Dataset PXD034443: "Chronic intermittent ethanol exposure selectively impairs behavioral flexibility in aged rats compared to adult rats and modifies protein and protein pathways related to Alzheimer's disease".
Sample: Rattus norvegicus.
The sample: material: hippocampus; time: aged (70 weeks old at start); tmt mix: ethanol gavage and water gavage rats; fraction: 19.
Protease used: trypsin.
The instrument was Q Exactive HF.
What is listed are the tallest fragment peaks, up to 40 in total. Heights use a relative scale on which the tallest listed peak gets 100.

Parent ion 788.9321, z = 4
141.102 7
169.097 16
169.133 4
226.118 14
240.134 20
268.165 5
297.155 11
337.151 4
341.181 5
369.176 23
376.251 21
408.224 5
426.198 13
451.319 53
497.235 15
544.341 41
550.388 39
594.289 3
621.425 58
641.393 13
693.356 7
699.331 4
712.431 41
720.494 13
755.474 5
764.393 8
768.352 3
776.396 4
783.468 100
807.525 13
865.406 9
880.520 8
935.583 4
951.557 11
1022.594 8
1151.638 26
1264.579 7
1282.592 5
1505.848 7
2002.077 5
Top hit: [TMTpro]-APAPAAPAAEPQAEAPVASSEQSVAVK[TMTpro]
Assignment confidence: high, 99%
Chemical formula: C126[13C]14H228N32[15N]4O45
Share of listed intensity explained: 90%
Bond coverage: 16 of 26
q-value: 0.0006
Organism: Rattus norvegicus
Neutral mass: 3151.699 Da
Stretches of unproven order: P2-A3, P11-A15, P16-E21
Fragment annotation:
141.102 7 internal PA-CO
169.097 16 internal PA
169.133 4 unassigned
226.118 14 internal PQ
240.134 20 internal APA
268.165 5 internal APV
297.155 11 internal PQA
337.151 4 unassigned
341.181 5 unassigned
369.176 23 internal PAAE
376.251 21 b1
408.224 5 internal PAPAA
426.198 13 internal AEPQ
451.319 53 y1
497.235 15 internal PQAEA
544.341 41 b3
550.388 39 y2
594.289 3 internal PAAEPQ
621.425 58 y3
641.393 13 b4
693.356 7 unassigned
699.331 4 unassigned
712.431 41 b5
720.494 13 y4
755.474 5 a6
764.393 8 unassigned
768.352 3 unassigned
776.396 4 unassigned
783.468 100 b6
807.525 13 y5
865.406 9 unassigned
880.520 8 b7
935.583 4 y6
951.557 11 b8
1022.594 8 b9
1151.638 26 b10
1264.579 7 unassigned
1282.592 5 unassigned
1505.848 7 y12
2002.077 5 unassigned